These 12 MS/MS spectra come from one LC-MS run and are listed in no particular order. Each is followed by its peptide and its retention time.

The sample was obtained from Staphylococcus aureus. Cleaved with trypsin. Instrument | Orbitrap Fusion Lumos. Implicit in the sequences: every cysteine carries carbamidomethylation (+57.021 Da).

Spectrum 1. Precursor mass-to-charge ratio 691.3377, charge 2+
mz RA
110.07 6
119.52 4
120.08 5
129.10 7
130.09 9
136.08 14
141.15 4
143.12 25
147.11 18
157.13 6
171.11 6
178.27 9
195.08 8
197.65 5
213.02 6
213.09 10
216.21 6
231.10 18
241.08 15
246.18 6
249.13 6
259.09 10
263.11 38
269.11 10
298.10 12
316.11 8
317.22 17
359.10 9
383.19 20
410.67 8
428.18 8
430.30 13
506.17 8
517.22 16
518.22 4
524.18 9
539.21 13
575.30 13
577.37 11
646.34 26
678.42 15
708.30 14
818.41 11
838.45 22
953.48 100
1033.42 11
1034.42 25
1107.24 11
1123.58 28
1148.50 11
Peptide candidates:
  EEGIDCTFIAVK [0.99]
Fragment ions: [(120.08, "immonium F"), (129.10, "y1-H2O"), (130.09, "y1-NH3"), (143.12, "int(GI-CO)"), (147.11, "y1"), (171.11, "int(GI)"), (231.10, "a2"), (241.08, "b2-H2O"), (246.18, "y2"), (259.09, "b2"), (298.10, "b3-H2O"), (316.11, "b3"), (317.22, "y3"), (430.30, "y4"), (524.18, "int(DCTF)"), (577.37, "y5"), (678.42, "y6"), (838.45, "y7"), (953.48, "y8"), (1123.58, "y10")]
Recorded at 61.5 min

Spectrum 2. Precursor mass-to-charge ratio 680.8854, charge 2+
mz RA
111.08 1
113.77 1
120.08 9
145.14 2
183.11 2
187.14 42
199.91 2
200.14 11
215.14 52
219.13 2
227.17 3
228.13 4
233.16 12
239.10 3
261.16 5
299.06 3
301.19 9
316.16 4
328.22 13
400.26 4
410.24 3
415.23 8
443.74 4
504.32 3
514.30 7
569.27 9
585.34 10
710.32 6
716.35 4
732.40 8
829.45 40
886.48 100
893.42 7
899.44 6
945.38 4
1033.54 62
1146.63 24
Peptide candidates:
  TLLFGPFANVGPK [0.99]
Fragment ions: [(120.08, "immonium F"), (187.14, "a2"), (215.14, "b2"), (227.17, "int(LL)"), (233.16, "int(LF-CO)"), (261.16, "int(LF)"), (301.19, "y3"), (316.16, "int(PFA)"), (328.22, "b3"), (400.26, "y4"), (415.23, "y8^2"), (443.74, "y9^2"), (514.30, "y5"), (585.34, "y6"), (732.40, "y7"), (829.45, "y8"), (886.48, "y9"), (1033.54, "y10"), (1146.63, "y11")]
Recorded at 106.5 min

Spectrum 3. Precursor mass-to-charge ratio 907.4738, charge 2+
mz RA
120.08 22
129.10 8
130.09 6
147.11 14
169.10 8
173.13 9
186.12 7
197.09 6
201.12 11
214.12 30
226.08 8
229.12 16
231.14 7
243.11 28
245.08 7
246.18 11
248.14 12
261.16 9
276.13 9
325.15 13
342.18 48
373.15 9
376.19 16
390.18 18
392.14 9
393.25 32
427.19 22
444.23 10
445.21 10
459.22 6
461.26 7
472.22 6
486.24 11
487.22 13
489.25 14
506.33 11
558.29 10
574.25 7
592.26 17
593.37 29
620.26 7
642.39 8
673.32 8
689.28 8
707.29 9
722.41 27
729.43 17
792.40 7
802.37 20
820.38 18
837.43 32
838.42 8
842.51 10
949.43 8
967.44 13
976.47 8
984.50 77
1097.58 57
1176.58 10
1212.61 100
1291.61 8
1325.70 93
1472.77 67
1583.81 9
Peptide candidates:
  VNQFLDLFDESLFVK [0.99]
Fragment ions: [(120.08, "immonium F"), (129.10, "y1-H2O"), (130.09, "y1-NH3"), (147.11, "y1"), (173.13, "int(SL-CO)"), (186.12, "a2"), (197.09, "b2-NH3"), (201.12, "int(SL)"), (214.12, "b2"), (229.12, "int(LD)"), (243.11, "int(NQ)"), (245.08, "int(DE)"), (246.18, "y2"), (248.14, "int(QF-CO)"), (261.16, "int(FL)"), (276.13, "int(QF)"), (325.15, "b3-NH3"), (342.18, "b3"), (376.19, "int(FLD)"), (390.18, "int(NQF)"), (392.14, "int(FDE)"), (393.25, "y3"), (472.22, "b4-NH3"), (506.33, "y4"), (593.37, "y5"), (722.41, "y6"), (792.40, "y13-NH3^2"), (837.43, "y7"), (984.50, "y8"), (1097.58, "y9"), (1212.61, "y10"), (1325.70, "y11"), (1472.77, "y12"), (1583.81, "y13-NH3")]
Recorded at 128.9 min

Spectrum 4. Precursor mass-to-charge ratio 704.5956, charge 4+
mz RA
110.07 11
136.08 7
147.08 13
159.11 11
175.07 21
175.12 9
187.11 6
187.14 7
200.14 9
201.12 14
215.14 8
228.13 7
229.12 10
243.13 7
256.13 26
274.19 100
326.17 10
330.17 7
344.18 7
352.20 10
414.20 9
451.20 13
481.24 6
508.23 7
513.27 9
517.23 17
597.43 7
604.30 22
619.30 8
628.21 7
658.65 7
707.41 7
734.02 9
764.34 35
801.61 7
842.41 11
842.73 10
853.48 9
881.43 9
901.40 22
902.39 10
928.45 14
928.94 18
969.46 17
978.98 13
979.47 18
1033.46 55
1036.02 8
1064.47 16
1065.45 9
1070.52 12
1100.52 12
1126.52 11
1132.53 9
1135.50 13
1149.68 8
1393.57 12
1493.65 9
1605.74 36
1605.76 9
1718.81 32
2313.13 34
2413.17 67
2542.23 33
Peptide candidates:
  SSVETLELTHLIVEEAYHCGASDVR [0.99]
Fragment ions: [(110.07, "immonium H"), (136.08, "immonium Y"), (147.08, "a2"), (159.11, "int(SV-CO)"), (175.07, "b2"), (175.12, "y1"), (187.11, "int(SV)"), (187.14, "int(TL-CO)"), (201.12, "int(VE-CO)"), (215.14, "int(TL)"), (229.12, "int(VE)"), (243.13, "int(LE)"), (256.13, "b3-H2O"), (274.19, "y2"), (326.17, "int(ETL-H2O)"), (330.17, "int(VET)"), (344.18, "int(ETL)"), (352.20, "int(LTH)"), (451.20, "y8^2"), (604.30, "y6"), (619.30, "y16^3"), (764.34, "y7"), (901.40, "y8"), (928.45, "y16^2"), (978.98, "y17^2"), (1064.47, "y9"), (1135.50, "y10"), (1393.57, "y12"), (1605.74, "y14"), (1718.81, "y15"), (2413.17, "y21"), (2542.23, "b23")]
Recorded at 109.3 min

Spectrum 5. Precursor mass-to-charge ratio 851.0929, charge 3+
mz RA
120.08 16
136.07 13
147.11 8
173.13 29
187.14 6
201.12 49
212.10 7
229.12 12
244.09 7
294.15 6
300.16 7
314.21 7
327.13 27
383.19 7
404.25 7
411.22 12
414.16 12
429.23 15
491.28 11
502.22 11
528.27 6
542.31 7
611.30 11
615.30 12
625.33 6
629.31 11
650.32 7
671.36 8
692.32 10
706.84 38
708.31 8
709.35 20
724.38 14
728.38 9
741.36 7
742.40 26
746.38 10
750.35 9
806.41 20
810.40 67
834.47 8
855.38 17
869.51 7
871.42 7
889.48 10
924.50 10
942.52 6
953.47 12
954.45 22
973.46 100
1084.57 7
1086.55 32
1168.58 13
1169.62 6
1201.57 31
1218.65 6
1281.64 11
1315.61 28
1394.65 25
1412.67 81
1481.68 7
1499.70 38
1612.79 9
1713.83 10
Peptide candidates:
  DISDALIEQDAVLSQFGVNEIM(+15.99)K [0.99]
Fragment ions: [(120.08, "immonium F"), (147.11, "y1"), (201.12, "a2"), (229.12, "b2"), (294.15, "y2"), (502.22, "b5"), (615.30, "b6"), (650.32, "y5"), (728.38, "b7"), (806.41, "y7"), (889.48, "y8-CH4SO"), (953.47, "y8"), (1168.58, "y10"), (1281.64, "y11")]
Recorded at 127.9 min

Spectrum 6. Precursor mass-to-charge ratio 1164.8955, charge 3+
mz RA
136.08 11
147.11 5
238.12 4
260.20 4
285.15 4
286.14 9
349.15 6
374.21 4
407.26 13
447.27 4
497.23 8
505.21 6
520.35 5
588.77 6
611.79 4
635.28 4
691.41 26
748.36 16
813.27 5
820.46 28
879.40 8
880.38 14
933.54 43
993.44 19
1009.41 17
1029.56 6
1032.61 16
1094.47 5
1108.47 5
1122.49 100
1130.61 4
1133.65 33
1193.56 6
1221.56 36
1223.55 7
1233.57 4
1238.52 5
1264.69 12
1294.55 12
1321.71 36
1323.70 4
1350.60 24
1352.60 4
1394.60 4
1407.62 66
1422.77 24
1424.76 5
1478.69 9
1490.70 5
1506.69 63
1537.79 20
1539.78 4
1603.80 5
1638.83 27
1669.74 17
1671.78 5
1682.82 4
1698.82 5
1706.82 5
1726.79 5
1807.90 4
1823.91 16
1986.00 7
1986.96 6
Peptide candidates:
  IPVHDADMNEVEGVYGQTDTGMTVIEGNLFLK [0.99]
Fragment ions: [(136.08, "immonium Y"), (147.11, "y1"), (260.20, "y2"), (285.15, "int(GNL)"), (286.14, "int(VEG)"), (349.15, "int(YGQ)"), (407.26, "y3"), (447.27, "b4"), (497.23, "b9^2"), (520.35, "y4"), (635.28, "int(PVHDAD)"), (691.41, "y6"), (748.36, "b7"), (820.46, "y7"), (879.40, "b8"), (933.54, "y8"), (993.44, "b9"), (1032.61, "y9"), (1122.49, "b10"), (1133.65, "y10"), (1193.56, "a11"), (1221.56, "b11"), (1264.69, "y11"), (1321.71, "y12"), (1350.60, "b12"), (1407.62, "b13"), (1422.77, "y13"), (1478.69, "a14"), (1506.69, "b14"), (1537.79, "y14"), (1638.83, "y15"), (1669.74, "b15"), (1726.79, "b16"), (1823.91, "y17"), (1986.96, "y18")]
Recorded at 118.1 min

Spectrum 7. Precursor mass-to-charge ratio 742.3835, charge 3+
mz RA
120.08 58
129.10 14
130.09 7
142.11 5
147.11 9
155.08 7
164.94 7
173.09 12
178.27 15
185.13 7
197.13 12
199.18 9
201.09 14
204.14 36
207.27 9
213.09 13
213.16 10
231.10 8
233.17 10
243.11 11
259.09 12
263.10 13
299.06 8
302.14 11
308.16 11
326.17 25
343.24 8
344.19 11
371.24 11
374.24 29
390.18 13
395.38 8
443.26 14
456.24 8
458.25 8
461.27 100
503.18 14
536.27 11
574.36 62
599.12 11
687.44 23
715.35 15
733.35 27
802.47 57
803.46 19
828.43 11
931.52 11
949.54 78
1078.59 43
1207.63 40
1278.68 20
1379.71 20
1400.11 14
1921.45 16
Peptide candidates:
  ETLFNQITAEEFDLISGLGK [0.99]
Fragment ions: [(120.08, "immonium F"), (129.10, "y1-H2O"), (130.09, "y1-NH3"), (147.11, "y1"), (155.08, "int(TA-H2O)"), (173.09, "int(TA)"), (201.09, "int(AE)"), (204.14, "y2"), (213.09, "b2-H2O"), (231.10, "b2"), (243.11, "int(NQ)"), (259.09, "int(EE)"), (302.14, "int(TAE)"), (326.17, "b3-H2O"), (344.19, "b3"), (374.24, "y4"), (390.18, "int(FNQ)"), (443.26, "y5-H2O"), (461.27, "y5"), (574.36, "y6"), (687.44, "y7"), (715.35, "b6-H2O"), (733.35, "b6"), (802.47, "y8"), (828.43, "b7-H2O"), (931.52, "y9-H2O"), (949.54, "y9"), (1078.59, "y10"), (1207.63, "y11"), (1278.68, "y12"), (1379.71, "y13")]
Recorded at 132.1 min

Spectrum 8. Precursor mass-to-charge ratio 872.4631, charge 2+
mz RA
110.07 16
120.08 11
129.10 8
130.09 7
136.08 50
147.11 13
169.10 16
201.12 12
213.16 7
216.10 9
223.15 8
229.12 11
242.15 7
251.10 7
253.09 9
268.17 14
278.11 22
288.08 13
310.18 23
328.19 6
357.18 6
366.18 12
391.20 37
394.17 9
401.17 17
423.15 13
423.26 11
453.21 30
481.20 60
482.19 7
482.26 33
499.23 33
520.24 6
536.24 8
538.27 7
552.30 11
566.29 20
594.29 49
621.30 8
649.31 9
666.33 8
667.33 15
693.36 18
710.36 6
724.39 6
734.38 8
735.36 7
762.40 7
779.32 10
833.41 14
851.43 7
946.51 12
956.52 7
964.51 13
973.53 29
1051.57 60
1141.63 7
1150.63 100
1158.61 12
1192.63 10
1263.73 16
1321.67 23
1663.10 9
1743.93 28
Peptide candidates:
  DIDHIVGTLLDELYK [0.99]
Fragment ions: [(110.07, "immonium H"), (129.10, "y1-H2O"), (130.09, "y1-NH3"), (136.08, "immonium Y"), (147.11, "y1"), (201.12, "a2"), (213.16, "int(IV)"), (229.12, "b2"), (253.09, "int(DH)"), (310.18, "y2"), (366.18, "int(IDH)"), (423.26, "y3"), (453.21, "a4"), (481.20, "b4"), (552.30, "y4"), (566.29, "a5"), (594.29, "b5"), (667.33, "y5"), (693.36, "b6"), (762.40, "y6-H2O"), (833.41, "b8-H2O"), (851.43, "b8"), (946.51, "b9-H2O"), (964.51, "b9"), (1051.57, "y9"), (1150.63, "y10"), (1192.63, "b11"), (1263.73, "y11"), (1321.67, "b12")]
Recorded at 130.5 min

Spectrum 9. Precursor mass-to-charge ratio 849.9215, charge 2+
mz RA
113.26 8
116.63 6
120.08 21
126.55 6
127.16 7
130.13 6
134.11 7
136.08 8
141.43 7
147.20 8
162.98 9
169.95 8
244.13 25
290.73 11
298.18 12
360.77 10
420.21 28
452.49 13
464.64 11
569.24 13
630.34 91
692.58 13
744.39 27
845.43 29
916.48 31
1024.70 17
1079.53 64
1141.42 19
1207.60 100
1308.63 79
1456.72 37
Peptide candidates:
  SGVFTGAYATNPLSGEK [0.99]
Fragment ions: [(120.08, "immonium F"), (136.08, "immonium Y"), (244.13, "b3"), (298.18, "int(PLS)"), (420.21, "y4"), (630.34, "y6"), (744.39, "y7"), (845.43, "y8"), (916.48, "y9"), (1079.53, "y10"), (1207.60, "y12"), (1308.63, "y13")]
Recorded at 61.0 min

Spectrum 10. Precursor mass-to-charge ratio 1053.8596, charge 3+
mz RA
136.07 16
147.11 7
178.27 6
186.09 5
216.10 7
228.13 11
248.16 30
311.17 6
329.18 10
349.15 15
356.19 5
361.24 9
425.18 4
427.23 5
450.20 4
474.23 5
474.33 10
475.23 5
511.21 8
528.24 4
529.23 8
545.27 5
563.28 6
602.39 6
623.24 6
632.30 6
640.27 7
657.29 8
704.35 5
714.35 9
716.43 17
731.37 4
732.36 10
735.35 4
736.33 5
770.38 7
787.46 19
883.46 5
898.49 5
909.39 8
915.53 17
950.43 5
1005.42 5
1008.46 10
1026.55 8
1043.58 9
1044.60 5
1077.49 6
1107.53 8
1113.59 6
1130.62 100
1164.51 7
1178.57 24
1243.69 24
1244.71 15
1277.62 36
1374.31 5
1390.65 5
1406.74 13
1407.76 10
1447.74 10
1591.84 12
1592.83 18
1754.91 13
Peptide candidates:
  LNTYASVEGDNIQYGQYISQQANQLITK [0.99]
Fragment ions: [(136.07, "immonium Y"), (147.11, "y1"), (186.09, "int(GQ)"), (216.10, "int(NT)"), (228.13, "b2"), (248.16, "y2"), (311.17, "b3-H2O"), (329.18, "b3"), (349.15, "int(QYG)"), (356.19, "int(NIQ)"), (361.24, "y3"), (427.23, "int(ANQL)"), (450.20, "int(NTYA)"), (474.23, "b4-H2O"), (474.33, "y4"), (545.27, "b5-H2O"), (563.28, "b5"), (602.39, "y5"), (632.30, "b6-H2O"), (716.43, "y6"), (731.37, "b7-H2O"), (732.36, "b7-NH3"), (787.46, "y7"), (898.49, "y8-NH3"), (915.53, "y8"), (1026.55, "y9-NH3"), (1043.58, "y9"), (1113.59, "y10-NH3"), (1130.62, "y10"), (1164.51, "b11"), (1243.69, "y11"), (1591.84, "y14"), (1592.83, "y14+i"), (1754.91, "y15")]
Recorded at 114.9 min

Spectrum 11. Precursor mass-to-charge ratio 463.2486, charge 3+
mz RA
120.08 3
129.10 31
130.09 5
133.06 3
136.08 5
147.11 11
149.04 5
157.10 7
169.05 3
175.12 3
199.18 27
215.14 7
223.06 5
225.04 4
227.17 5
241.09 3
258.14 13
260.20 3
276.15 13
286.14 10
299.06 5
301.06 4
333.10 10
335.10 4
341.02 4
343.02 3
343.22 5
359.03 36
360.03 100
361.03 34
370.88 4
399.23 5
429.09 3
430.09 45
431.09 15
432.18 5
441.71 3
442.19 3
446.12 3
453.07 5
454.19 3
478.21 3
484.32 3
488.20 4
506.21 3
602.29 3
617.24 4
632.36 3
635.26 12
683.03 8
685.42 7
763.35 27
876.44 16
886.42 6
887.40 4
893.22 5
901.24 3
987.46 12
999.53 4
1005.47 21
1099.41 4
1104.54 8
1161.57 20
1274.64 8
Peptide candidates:
  LLGVEIKEDDEK [0.99]
Fragment ions: [(129.10, "y1-H2O"), (130.09, "y1-NH3"), (147.11, "y1"), (199.18, "a2"), (227.17, "b2"), (258.14, "y2-H2O"), (276.15, "y2"), (286.14, "int(GVE)"), (399.23, "int(LGVE)"), (488.20, "y4-H2O"), (506.21, "y4"), (617.24, "y5-H2O"), (635.26, "y5"), (763.35, "y6"), (876.44, "y7"), (987.46, "y8-H2O"), (1005.47, "y8"), (1104.54, "y9"), (1161.57, "y10"), (1274.64, "y11")]
Recorded at 30.7 min

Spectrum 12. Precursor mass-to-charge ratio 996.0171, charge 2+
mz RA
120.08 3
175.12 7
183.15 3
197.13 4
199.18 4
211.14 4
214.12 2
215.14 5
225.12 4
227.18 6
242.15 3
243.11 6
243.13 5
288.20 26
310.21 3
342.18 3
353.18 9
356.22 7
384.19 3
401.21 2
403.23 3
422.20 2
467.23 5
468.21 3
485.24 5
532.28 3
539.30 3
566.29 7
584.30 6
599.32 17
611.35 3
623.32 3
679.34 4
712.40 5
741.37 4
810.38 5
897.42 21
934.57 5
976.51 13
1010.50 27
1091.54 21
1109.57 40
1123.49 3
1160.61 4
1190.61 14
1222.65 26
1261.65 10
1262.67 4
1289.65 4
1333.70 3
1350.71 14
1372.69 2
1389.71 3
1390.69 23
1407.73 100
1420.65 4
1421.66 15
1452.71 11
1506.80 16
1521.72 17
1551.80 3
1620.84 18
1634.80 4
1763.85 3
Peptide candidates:
  ELQNVGQIVLSMFEDIR [0.99]
Fragment ions: [(120.08, "immonium F"), (175.12, "y1"), (214.12, "int(NV)"), (215.14, "a2"), (225.12, "b2-H2O"), (242.15, "int(LQ)"), (243.11, "int(QN)"), (243.13, "b2"), (288.20, "y2"), (342.18, "int(QNV)"), (353.18, "b3-H2O"), (403.23, "y3"), (467.23, "b4-H2O"), (468.21, "b4-NH3"), (485.24, "b4"), (532.28, "y4"), (566.29, "b5-H2O"), (584.30, "b5"), (623.32, "b6-H2O"), (679.34, "y5"), (810.38, "y6"), (897.42, "y7"), (1010.50, "y8"), (1109.57, "y9"), (1222.65, "y10"), (1350.71, "y11"), (1389.71, "y12-H2O"), (1407.73, "y12"), (1506.80, "y13"), (1620.84, "y14")]
Recorded at 136.3 min